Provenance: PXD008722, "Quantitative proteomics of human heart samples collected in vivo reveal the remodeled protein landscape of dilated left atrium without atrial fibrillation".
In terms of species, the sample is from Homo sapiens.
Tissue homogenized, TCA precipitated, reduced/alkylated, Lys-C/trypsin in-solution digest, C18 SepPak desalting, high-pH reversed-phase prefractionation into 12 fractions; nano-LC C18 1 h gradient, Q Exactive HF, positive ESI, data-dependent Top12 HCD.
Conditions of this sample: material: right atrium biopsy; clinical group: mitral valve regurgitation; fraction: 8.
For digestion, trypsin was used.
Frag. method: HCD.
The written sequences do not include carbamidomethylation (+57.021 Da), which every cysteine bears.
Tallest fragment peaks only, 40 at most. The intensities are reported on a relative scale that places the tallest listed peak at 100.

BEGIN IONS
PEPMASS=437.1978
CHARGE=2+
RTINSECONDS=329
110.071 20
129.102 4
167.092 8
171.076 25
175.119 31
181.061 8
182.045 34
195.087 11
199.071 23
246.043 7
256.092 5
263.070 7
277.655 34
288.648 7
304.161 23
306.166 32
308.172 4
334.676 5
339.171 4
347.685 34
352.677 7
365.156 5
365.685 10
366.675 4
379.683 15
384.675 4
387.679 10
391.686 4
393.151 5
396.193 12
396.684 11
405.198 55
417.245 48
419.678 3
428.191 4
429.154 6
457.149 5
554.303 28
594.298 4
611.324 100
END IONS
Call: DM[Oxidation]GHLER
Estimated confidence: confident, 99%
Formula: C34H56N12O13S; Mass error: -0.0 ppm; Share of listed intensity explained: 76%; Bonds covered: 6 of 6; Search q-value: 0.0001; Species: Homo sapiens; Observed mass: 872.381 Da
Marked peaks: y_5 at 611.32, parent-64^2 at 405.20, y_3 at 417.25, y_4^2 at 277.66, y_6-64^2 at 347.69, y_5^2 at 306.17, y_1 at 175.12, y_4 at 554.30, y_2 at 304.16, b_2-64 at 199.07, immonium H at 110.07, y_6^2 at 379.68, int(GH) at 195.09, int(GH-28) at 167.09, b_2 at 263.07, a_4 at 429.15, b_4 at 457.15, b_3-64 at 256.09, b_4-64 at 393.15, y_5-17 at 594.30, parent-18^2 at 428.19, int(GHL) at 308.17